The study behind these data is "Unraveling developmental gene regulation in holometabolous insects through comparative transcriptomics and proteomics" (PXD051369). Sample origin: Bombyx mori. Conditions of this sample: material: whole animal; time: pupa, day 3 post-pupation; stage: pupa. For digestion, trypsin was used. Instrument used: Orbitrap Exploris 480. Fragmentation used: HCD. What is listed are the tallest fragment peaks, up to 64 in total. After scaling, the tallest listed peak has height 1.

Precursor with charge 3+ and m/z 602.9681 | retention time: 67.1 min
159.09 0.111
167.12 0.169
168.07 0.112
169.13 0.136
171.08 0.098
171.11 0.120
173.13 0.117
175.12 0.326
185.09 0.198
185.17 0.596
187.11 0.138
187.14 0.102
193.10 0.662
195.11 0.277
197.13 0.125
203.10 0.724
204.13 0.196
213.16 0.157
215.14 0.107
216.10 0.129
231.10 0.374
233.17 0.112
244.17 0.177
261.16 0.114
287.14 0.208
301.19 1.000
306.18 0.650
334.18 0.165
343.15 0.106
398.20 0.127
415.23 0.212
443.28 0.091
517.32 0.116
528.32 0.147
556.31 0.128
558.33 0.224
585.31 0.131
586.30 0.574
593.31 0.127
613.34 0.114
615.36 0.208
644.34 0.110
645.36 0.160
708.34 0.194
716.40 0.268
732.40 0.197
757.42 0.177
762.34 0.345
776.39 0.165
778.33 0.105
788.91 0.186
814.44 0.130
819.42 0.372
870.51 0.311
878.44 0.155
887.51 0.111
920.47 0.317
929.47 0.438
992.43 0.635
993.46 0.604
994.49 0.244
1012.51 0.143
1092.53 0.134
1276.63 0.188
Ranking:
#1 TEFDREVDVTSINPGK 0.99
Mods: none | Molecular formula: C77H123N21O29 | Calculated mass: 1805.8796 Da | Matched intensity: 27% | Bond coverage: 8 of 15 | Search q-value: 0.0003 | Neutral mass: 1805.882 Da | Order taken from the database: T1-E2, F3-E6, V7-D8, T10-S11, G15-K16
Peak identities: y2+ 204.13 | y3+ 301.19 | y4+ 415.23 | y5+ 528.32 | y7+ 716.40 | y14++ 788.91 | b2+ 231.10 | b6+ 778.33 | b8+ 992.43 | y2-NH3+ 187.11 | y4-NH3+ 398.20 | a2+ 203.10